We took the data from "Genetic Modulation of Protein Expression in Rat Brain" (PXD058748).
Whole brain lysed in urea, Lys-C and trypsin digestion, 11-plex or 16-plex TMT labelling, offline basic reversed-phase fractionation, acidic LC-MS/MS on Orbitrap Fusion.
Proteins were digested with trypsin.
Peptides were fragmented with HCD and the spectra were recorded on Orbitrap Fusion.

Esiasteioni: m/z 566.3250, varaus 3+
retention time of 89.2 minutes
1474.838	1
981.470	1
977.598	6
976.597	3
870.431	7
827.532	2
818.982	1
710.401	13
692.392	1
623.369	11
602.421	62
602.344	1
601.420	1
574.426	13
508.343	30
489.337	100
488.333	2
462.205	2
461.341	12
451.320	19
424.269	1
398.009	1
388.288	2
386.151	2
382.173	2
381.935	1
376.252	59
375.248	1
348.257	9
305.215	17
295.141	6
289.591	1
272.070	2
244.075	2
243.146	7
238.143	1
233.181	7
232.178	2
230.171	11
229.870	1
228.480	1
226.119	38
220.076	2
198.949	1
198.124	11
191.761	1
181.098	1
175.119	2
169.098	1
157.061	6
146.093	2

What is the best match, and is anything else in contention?
[+304.2071]-ALIPQC[+57.0215]SDGK[+304.2071]
Match probability: 99%

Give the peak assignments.
489.34: b2, 602.42: b3, 376.25: b1, 226.12: int PQ, 508.34: y2, 451.32: y1, 305.22: whole tag, 710.40: y4, 574.43: a3, 461.34: a2, 198.12: int PQ-CO, 623.37: y3, 348.26: a1, 870.43: y5, 386.15: int PQC[+57.0215], 827.53: b5, 692.39: y4-H2O, 981.47: y6-NH3

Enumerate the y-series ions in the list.
y1, y2, y3, y4 and y5.